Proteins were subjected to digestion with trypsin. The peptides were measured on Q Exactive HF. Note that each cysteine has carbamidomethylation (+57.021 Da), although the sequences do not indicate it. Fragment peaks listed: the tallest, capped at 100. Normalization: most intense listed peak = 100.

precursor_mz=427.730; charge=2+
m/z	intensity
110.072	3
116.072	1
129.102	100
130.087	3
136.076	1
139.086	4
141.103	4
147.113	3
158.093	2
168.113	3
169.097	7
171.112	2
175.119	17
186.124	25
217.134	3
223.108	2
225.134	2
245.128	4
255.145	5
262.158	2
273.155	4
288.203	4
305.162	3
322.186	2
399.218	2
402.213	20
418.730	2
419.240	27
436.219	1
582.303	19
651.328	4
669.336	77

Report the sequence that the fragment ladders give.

The precursor m/z of 427.730 at charge 2+ translates to a neutral mass of 853.445 Da.

Start at 19.018 (water plus a proton) and follow the y series from the C-terminus:
y1 175.119: +156.101 = R
y2 322.186: +147.067 = F
y3 419.240: +97.054 = P
y4 582.303: +163.063 = Y
y5 669.336: +87.033 = S
From the last y ion up to MH+: 185.12 = possibly G + K (order not shown)

b ions in order from the N-terminus, measured from a proton (1.007):
b2 186.124: +185.117 = possibly G + K (order not shown)
b3 273.155: +87.031 = S
b4 436.219: +163.064 = Y
Last b ion to whole peptide (MH+, less water): 400.22 = residues left unassigned

Combined: [185.117]SYPFR. These steps give only the mass of each gap.

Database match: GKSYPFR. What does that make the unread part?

- GK: calculated 185.116, observed 185.117
Peptide mass: 853.445 Da (calculated).

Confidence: secure
Explained peaks: {"669.336": "y_5", "419.240": "y_3", "186.124": "b_2", "402.213": "y_3-NH3", "582.303": "y_4", "175.119": "y_1", "169.097": "b_2-NH3", "255.145": "b_3-H2O", "651.328": "y_5-H2O", "273.155": "b_3", "245.128": "int(PF)", "217.134": "int(PF-CO)", "305.162": "y_2-NH3", "168.113": "b_2-H2O", "158.093": "y_1-NH3", "399.218": "y_6++", "322.186": "y_2", "136.076": "imm. Y", "436.219": "b_4"}